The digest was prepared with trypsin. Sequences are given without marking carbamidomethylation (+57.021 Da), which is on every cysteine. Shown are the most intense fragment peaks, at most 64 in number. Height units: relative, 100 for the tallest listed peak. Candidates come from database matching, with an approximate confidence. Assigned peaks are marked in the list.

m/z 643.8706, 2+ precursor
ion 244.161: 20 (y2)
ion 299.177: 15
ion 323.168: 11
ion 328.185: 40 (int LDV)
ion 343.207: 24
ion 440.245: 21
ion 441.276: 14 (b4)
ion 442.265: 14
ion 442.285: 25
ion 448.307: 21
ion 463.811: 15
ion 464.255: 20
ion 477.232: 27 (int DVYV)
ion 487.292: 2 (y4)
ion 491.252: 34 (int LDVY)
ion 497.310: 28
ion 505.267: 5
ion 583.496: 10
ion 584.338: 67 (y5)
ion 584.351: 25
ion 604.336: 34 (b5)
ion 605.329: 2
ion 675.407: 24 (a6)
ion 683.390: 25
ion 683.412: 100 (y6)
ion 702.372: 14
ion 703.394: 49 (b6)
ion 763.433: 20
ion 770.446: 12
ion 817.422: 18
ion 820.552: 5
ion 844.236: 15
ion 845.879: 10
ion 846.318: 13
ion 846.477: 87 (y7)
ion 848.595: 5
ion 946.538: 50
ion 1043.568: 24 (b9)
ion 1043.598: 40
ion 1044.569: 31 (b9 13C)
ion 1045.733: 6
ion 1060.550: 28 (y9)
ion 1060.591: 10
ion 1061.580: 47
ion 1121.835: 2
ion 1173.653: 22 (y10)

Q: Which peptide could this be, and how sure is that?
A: ILDVYVPKDPK
Reliability: secure, 99%

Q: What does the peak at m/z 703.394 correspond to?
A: The peak at m/z 703.394 comes from b6, that is, the first 6 residues (ILDVYV), charge 1+.